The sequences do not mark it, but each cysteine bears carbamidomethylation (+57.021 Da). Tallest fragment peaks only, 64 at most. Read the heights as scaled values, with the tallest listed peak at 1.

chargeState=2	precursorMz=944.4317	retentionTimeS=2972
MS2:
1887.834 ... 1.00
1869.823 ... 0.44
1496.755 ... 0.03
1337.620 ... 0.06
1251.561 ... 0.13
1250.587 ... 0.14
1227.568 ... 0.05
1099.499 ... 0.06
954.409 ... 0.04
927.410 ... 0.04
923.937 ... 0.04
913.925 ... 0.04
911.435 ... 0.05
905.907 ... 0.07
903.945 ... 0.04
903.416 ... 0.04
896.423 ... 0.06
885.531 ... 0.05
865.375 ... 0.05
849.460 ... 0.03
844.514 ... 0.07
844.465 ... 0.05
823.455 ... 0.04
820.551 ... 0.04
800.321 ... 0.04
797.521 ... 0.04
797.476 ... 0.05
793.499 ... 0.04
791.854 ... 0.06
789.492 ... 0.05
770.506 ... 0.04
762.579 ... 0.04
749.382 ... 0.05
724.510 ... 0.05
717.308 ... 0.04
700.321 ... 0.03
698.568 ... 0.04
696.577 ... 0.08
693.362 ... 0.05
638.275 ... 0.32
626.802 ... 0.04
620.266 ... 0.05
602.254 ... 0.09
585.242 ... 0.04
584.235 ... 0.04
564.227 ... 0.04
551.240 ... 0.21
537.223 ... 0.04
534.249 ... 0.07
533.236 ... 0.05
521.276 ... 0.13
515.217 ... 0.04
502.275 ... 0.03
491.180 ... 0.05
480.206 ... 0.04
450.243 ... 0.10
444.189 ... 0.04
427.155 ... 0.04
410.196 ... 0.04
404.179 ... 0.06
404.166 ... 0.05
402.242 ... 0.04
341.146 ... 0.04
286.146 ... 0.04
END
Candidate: ASFSSASPEQM(+15.99)DLAFQR (probable)
Mods: oxidation on M11
Molecular formula: C80H122N22O29S
Mass error: +1.0 ppm
From protein: Kynurenine/alpha-aminoadipate aminotransferase, mitochondrial (AADAT, Q5E9N4)
Protein's organism: Bos taurus
Observed mass: 1886.849 Da
Order not shown by the fragments: A1-S2, P8-Q10, D12-L13, F15-R17
Fragment matches: 450.243 is y3 +FQR, 521.276 is y4 +A, 749.382 is y6 +DL, 896.423 is y7 +M(+15.99), 1250.587 is y10 +PEQ, 1337.620 is y11 +S, 791.854 is y14++ +SSA, 865.375 is y15++ +F, 480.206 is b5, 551.240 is b6 +A, 638.275 is b7 +S, 286.146 is y2-NH3, 533.236 is b6-H2O, 620.266 is b7-H2O, 717.308 is b8-H2O, 1887.834 is p
Looks chimeric with: VADFTEQYNEQYGAVR (2+, m/z 945.43): 402.242 is y4, 534.249 is b5, 693.362 is y6, 954.409 is b8, 1227.568 is y10

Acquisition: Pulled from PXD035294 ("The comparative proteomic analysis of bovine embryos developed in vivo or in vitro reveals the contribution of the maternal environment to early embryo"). Sample origin: Bos taurus. Digestion enzyme: trypsin. Acquisition was done on timsTOF.